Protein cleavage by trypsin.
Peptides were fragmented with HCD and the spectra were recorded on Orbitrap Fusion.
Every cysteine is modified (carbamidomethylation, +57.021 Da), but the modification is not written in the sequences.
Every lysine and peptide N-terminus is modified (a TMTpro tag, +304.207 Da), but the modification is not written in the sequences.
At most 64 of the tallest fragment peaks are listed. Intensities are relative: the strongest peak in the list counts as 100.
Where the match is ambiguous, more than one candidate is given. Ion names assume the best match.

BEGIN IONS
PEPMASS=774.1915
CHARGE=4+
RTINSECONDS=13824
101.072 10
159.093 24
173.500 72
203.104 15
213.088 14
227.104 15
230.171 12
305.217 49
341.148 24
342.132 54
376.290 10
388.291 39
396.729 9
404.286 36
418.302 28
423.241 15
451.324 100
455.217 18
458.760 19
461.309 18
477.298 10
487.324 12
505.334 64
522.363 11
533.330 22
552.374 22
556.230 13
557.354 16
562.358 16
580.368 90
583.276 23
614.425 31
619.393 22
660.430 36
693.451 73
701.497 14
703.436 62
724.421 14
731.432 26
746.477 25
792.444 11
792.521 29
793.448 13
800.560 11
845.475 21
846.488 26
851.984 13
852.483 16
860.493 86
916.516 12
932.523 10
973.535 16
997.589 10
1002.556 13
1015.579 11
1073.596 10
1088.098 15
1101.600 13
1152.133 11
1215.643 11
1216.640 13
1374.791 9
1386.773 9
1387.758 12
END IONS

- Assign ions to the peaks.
  - Imm-Q, 101.072
- Imm-W, 159.093
- int PD, 213.088
- int PE, 227.104
- tag ion, 305.217
- int PEN, 341.148
- int PDE, 342.132
- a1, 376.290
- b1, 404.286
- y1, 451.324
- int PDEL, 455.217
- b2-H2O, 487.324
- b2, 505.334
- y2-H2O, 562.358
- y2, 580.368
- int PDELQ, 583.276
- int WK, 619.393
- y3, 693.451
- a4, 703.436
- b4, 731.432
- y4, 792.521
- b5, 845.475
- b10-NH3²⁺, 851.984
- b10-NH3²⁺ 13C, 852.483
- b10²⁺, 860.493
- b6, 916.516
- b7, 973.535
- a8, 1073.596
- b8, 1101.600
- y9, 1374.791

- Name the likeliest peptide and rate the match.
  VTPENAGQWKPDELQVLEK (firm, 99%)

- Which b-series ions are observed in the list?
  b1, b2, b4, b5, b6, b7, b8 and b10.